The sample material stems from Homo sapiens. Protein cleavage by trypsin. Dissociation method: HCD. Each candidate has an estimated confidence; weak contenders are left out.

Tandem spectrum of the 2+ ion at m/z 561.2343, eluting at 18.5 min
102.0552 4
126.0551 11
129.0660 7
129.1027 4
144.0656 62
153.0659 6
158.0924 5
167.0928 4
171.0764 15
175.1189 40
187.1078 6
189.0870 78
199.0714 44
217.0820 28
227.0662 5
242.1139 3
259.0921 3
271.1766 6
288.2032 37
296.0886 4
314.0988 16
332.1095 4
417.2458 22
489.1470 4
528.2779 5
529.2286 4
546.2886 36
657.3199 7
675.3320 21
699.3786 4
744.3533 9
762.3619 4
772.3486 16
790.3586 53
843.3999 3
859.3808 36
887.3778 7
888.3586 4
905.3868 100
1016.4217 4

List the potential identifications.
#1 DTDN(+0.98)EEEIR (confident)

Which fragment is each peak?
175.1189 is y1 | 288.2032 is y2 | 417.2458 is y3 | 546.2886 is y4 | 675.3320 is y5 | 790.3586 is y6 | 905.3868 is y7 | 217.0820 is b2 | 332.1095 is b3 | 158.0924 is y1-NH3 | 271.1766 is y2-NH3 | 528.2779 is y4-H2O | 657.3199 is y5-H2O | 772.3486 is y6-H2O | 887.3778 is y7-H2O | 888.3586 is y7-NH3 | 199.0714 is b2-H2O | 314.0988 is b3-H2O | 189.0870 is a2 | 259.0921 is internal EE | 489.1470 is internal DN(+0.98)EE | 102.0552 is imm. E

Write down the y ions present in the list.
y1, y2, y3, y4, y5, y6 and y7.

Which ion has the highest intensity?
The peak at m/z 905.3868 is assigned to y7, which represents the last 7 residues (DNEEEIR), charge 1+.

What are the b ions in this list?
b2 and b3.

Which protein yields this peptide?
Calmodulin-like protein 3 (CALML3, P27482), residues 79 to 87.